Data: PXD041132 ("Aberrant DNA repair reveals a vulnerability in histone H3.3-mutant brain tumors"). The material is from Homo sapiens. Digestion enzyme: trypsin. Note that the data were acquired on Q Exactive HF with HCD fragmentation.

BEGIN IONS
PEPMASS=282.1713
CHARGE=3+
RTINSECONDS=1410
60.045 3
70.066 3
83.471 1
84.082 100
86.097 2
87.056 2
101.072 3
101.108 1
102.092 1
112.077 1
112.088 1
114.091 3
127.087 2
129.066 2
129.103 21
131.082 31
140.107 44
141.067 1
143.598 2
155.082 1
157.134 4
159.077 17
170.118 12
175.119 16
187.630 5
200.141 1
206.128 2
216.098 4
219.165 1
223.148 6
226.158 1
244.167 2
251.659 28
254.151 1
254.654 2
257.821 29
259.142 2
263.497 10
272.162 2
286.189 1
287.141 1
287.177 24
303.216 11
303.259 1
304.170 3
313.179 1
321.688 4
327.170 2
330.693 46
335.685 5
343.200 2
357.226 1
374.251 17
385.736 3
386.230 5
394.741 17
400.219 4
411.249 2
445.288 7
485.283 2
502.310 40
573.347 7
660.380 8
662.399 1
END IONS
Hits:
  K(prop)SAGAAKR (80%)
  (prop)-KSAGAAKR (10%)
Protein: Histone H1.4 (H1-4, P10412)
Species: Homo sapiens
Observed mass: 843.492 Da
Matched peaks (top candidate): imm(S) at 60.045, imm(K-NH3) at 84.082, int. AG-CO at 101.072, imm(K) at 101.108, imm(R-NH3) at 112.088, int. AG at 129.066, int. SA-CO at 131.082, int. SA-H2O at 141.067, y2-NH3++ at 143.598, a1+ at 157.134, int. SA at 159.077, y1+ at 175.119, y3++ at 187.630, int. AK at 200.141, int. SAG at 216.098, y4++ at 223.148, a2+ at 244.167, y5++ at 251.659, b2-H2O+ at 254.151, b2+ at 272.162, y2-NH3+ at 286.189, y6++ at 287.177, y2+ at 303.216, y7-H2O++ at 321.688, y7++ at 330.693, b3+ at 343.200, y3-NH3+ at 357.226, y3+ at 374.251, b4+ at 400.219, y4+ at 445.288, y5-NH3+ at 485.283, y5+ at 502.310, y6+ at 573.347, y7+ at 660.380